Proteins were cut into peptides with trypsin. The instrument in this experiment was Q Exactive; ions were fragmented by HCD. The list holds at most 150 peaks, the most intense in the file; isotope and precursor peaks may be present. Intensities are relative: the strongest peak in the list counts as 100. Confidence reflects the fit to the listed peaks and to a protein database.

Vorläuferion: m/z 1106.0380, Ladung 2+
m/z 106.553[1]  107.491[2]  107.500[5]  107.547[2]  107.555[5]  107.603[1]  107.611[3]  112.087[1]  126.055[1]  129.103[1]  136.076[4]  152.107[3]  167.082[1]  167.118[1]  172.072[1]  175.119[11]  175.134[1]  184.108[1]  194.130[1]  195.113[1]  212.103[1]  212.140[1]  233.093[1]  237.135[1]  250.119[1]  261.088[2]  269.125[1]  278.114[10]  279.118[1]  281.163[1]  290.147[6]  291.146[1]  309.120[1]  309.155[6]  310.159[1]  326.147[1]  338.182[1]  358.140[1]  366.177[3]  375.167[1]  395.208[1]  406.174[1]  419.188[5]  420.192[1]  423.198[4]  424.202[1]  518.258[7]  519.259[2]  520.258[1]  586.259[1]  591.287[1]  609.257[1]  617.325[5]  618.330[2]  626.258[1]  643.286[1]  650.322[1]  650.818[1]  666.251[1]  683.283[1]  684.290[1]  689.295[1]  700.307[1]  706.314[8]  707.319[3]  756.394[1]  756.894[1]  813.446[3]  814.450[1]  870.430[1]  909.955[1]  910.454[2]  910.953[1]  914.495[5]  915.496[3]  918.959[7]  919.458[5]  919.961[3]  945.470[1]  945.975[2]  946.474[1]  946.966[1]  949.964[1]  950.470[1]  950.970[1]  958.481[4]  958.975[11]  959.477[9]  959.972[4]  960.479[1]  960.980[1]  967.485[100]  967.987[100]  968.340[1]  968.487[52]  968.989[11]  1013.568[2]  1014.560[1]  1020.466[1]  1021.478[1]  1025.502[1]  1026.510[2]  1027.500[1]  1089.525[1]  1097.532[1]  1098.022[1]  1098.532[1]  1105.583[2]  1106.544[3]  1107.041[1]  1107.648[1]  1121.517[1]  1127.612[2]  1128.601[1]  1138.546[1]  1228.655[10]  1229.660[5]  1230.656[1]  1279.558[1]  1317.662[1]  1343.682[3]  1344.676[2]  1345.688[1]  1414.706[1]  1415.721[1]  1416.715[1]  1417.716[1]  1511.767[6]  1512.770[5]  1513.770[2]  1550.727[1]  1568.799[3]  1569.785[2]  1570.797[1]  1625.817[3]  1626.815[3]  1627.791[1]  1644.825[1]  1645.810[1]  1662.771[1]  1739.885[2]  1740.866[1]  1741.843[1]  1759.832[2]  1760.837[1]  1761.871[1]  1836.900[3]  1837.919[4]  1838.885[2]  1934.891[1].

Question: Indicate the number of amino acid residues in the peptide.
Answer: 20 amino acid residues.

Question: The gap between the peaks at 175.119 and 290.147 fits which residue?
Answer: Gap of 115.028 observed, consistent with residue mass 115.027 for aspartate (D).

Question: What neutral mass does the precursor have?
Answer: The calculation (m/z − 1.00728) × 2 returns 2210.061 Da.

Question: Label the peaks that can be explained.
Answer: 175.119 is y1 +R, 290.147 is y2 +D, 419.188 is y3 +E, 518.258 is y4 +V, 617.325 is y5 +V, 813.446 is y6 +K(cr), 914.495 is y7 +T, 1013.568 is y8 +V, 1127.612 is y9 +N, 1228.655 is y10 +T, 1343.682 is y11 +D, 1511.767 is y13 +PA, 756.394 is y13++, 1568.799 is y14 +G, 1625.817 is y15 +G, 870.430 is y16++ +N, 1836.900 is y17 +P, 918.959 is y17++, 967.485 is y18++ +P, 278.114 is b2 +YN, 375.167 is b3 +P, 586.259 is b5 +PN, 643.286 is b6 +G, 700.307 is b7 +G, 909.955 is y17-H2O++, 910.454 is y17-NH3++, 958.481 is y18-H2O++, 958.975 is y18-NH3++, 261.088 is b2-NH3, 358.140 is b3-NH3, 626.258 is b6-NH3, 683.283 is b7-NH3, 250.119 is a2, 1097.532 is parent-NH3++, 167.118 is internal-PP-CO, 172.072 is internal-NG, 184.108 is internal-NP-CO, 195.113 is internal-PP, 212.103 is internal-NP, 269.125 is internal-PNG, 309.155 is internal-NPP, 326.147 is internal-PNGG, 366.177 is internal-PPNG, 423.198 is internal-NPPN, 112.087 is immonium R-NH3, 136.076 is immonium Y, 279.118 is b2 isotope, 310.159 is internal-NPP isotope, 420.192 is y3 isotope, 424.202 is internal-NPPN isotope, 519.259 is y4 isotope, 520.258 is y4 2nd isotope, 618.330 is y5 isotope, 684.290 is b7-NH3 isotope, 756.894 is y13++ isotope, 814.450 is y6 isotope, 910.953 is y17-NH3++ isotope, 915.496 is y7 isotope, 919.458 is y17++ isotope, 919.961 is y17++ 2nd isotope, 959.477 is y18-NH3++ isotope, 959.972 is y18-NH3++ 2nd isotope, 960.479 is y18-NH3++ 3rd isotope, 967.987 is y18++ isotope, 968.487 is y18++ 2nd isotope, 968.989 is y18++ 3rd isotope, 1229.660 is y10 isotope, 1230.656 is y10 2nd isotope, 1344.676 is y11 isotope, 1345.688 is y11 2nd isotope, 1512.770 is y13 isotope, 1513.770 is y13 2nd isotope, 1626.815 is y15 isotope, 1837.919 is y17 isotope

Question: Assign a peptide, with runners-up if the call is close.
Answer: YNPPNGGPADTNVTK(cr)VVEDR
Posterior probability: 99%
Close rivals: -

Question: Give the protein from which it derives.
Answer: Phosphoglucomutase (pgm, P36938), residues 157 to 176.

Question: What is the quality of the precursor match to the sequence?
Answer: Calculated m/z: 1106.0375; error: +0.5 ppm.